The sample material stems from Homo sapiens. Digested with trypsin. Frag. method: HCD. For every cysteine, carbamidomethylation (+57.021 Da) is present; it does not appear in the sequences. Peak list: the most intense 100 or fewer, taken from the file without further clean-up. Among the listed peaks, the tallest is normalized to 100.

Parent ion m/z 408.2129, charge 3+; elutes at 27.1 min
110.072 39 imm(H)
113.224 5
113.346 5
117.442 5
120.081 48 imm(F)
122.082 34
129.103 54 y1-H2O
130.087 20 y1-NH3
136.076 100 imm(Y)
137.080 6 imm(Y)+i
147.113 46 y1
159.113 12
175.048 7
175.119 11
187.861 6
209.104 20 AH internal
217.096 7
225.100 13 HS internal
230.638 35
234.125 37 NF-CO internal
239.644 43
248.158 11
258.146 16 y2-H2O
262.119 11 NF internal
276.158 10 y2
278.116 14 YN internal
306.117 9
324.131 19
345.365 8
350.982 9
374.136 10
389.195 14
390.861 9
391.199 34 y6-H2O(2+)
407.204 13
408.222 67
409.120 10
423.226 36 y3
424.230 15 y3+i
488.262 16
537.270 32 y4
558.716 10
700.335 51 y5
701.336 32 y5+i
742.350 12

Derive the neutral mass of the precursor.
That works out to 1221.617 Da: (m/z − 1.00728) × 3.

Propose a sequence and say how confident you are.
#1 KAHSVYNFEK | 99%

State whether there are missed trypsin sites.
Uncut after K1; total 1.

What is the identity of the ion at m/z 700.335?
The peak at m/z 700.335 comes from y5, that is, the last 5 residues (YNFEK), charge 1+.

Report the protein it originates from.
Origin recognition complex subunit 4 (ORC4, O43929), residues 360 to 369.

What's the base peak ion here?
The ion imm(Y) accounts for m/z 136.076: the immonium ion of tyrosine.